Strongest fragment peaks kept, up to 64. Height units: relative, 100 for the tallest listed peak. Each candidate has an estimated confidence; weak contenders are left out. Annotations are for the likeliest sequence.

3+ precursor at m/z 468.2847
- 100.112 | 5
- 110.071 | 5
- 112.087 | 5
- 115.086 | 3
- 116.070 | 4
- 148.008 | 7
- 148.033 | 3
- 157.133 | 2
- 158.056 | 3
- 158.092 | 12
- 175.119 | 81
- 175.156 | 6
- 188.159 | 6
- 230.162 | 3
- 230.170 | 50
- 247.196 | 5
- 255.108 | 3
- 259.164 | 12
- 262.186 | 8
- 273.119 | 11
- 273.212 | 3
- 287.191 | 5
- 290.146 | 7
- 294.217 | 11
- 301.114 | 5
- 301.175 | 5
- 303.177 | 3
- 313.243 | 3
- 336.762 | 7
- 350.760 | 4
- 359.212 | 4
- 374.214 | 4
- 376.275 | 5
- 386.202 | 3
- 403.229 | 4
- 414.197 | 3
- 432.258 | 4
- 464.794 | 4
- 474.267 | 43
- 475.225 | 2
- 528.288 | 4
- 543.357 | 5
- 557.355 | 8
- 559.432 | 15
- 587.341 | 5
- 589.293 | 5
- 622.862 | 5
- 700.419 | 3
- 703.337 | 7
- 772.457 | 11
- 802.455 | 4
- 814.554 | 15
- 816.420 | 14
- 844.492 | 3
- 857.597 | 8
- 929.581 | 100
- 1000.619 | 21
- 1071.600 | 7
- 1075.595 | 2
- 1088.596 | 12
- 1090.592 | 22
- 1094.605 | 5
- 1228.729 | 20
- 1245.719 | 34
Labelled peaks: 175.12: y1, 290.15: y2, 403.23: y3, 474.27: y4, 589.29: y5, 703.34: y6, 816.42: y7, 294.22: b1++, 350.76: b2++, 814.55: b3, 929.58: b4, 1000.62: b5, 557.36: b6++, 1228.73: b7, 158.09: y1-NH3, 273.12: y2-NH3, 386.20: y3-NH3, 559.43: a1, 301.11: int. NDA, 414.20: int. LNDA, 112.09: immonium R-NH3, 230.17: cleaved tag
Match: (tmt)-K(tmt)LNDALDR
Estimated confidence: 0.99
Mods: a TMT 6/10/11-plex tag on the N-terminus and a TMT 6/10/11-plex tag on K1; Monoisotopic mass: 1401.8346 Da; Precursor error: -1.6 ppm; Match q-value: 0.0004

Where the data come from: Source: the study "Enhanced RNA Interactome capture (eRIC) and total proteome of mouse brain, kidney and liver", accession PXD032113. Source species: Mus musculus. Organ cryosections UV-crosslinked (254 nm) or not, lysed, poly(A) RNPs captured on LNA2.T beads and RNase-eluted; SP3 digestion, TMT10plex labelling, high-pH fractionation; nano-LC C18 on Orbitrap Fusion Lumos, positive DDA. Conditions of this sample: strain: C57BL/6J; genotype: wild type. Peptides were generated by digestion with trypsin. These spectra were measured on Orbitrap Fusion Lumos.